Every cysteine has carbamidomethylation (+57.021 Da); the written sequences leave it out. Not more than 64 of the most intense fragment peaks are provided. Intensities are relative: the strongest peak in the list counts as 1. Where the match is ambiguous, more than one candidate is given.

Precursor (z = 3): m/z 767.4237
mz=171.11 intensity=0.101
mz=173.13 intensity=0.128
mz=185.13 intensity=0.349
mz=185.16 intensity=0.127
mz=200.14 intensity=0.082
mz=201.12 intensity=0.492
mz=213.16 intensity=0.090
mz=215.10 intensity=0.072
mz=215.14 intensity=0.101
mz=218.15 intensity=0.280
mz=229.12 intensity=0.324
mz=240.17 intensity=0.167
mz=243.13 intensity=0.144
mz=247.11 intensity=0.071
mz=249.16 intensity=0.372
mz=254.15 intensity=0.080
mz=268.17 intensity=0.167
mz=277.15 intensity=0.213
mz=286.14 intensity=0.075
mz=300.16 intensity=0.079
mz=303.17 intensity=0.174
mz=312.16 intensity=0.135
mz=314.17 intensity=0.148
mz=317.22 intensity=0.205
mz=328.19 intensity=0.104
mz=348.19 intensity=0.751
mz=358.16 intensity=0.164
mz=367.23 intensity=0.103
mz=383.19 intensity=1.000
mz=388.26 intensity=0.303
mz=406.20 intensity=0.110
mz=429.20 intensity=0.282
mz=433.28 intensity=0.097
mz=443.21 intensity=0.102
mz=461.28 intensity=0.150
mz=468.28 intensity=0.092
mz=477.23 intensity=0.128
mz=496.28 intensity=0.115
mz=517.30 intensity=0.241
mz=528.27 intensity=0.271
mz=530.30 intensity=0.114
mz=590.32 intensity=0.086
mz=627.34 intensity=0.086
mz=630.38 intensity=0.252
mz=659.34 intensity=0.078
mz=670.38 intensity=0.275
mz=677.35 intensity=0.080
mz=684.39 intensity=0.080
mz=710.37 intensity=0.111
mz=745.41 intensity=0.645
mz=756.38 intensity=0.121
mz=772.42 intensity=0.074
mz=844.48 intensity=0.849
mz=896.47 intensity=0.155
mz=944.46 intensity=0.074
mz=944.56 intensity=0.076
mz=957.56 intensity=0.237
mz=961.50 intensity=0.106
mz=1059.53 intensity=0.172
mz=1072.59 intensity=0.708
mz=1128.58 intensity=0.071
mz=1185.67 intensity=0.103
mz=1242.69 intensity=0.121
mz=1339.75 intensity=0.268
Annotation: {"218.15": "y2 +AK", "317.22": "y3 +V", "388.26": "y4 +A", "517.30": "y5 +E", "630.38": "y6 +I", "745.41": "y7 +D", "844.48": "y8 +V", "957.56": "y9 +I", "1072.59": "y10 +N[Deamidated]", "1185.67": "y11 +I", "1242.69": "y12 +G", "1339.75": "y13 +P", "670.38": "y13^2+", "185.13": "b2 +AL", "348.19": "b3 +Y", "461.28": "b4 +I", "590.32": "b5 +E", "677.35": "b6 +S", "961.50": "b9 +LGN", "200.14": "y2-H2O", "201.12": "y2-NH3", "659.34": "b6-H2O", "772.42": "b7-H2O", "944.46": "b9-NH3", "433.28": "a4", "171.11": "int LG", "185.16": "int IV-CO", "213.16": "int IV", "215.10": "int VD", "215.14": "int IE-CO", "229.12": "int IN[Deamidated]", "243.13": "int IE", "249.16": "int LY-CO", "268.17": "int PGI", "277.15": "int LY", "286.14": "int GIN[Deamidated]", "300.16": "int EAV", "314.17": "int IEA", "328.19": "int N[Deamidated]IV", "358.16": "int DIE", "383.19": "int PGIN[Deamidated]", "406.20": "int YIE", "429.20": "int DIEA", "443.21": "int N[Deamidated]IVD", "496.28": "int PGIN[Deamidated]I"}
Top hit: ALYIESLGNPGIN[Deamidated]IVDIEAVAK
Probability correct: 99%
Modifications: deamidation on N13
Formula: C104H170N24O34
Monoisotopic mass: 2299.2311 Da
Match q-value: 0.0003
Source protein: O-acetylhomoserine/O-acetylserine sulfhydrylase (Cthe_1842, A3DGI4)
Neutral mass: 2299.249 Da

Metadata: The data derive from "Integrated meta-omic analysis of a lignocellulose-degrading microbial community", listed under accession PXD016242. The sample: organism: SEM1b microbial consortium (Ruminiclostridium thermocellum, Coprothermobacter proteolyticus, Methanothermobacter thermautotrophicus and others); material: cells from culture; medium: spruce cellulose medium; time: 23 h. The peptides result from digestion with trypsin. Acquired on Q Exactive with HCD.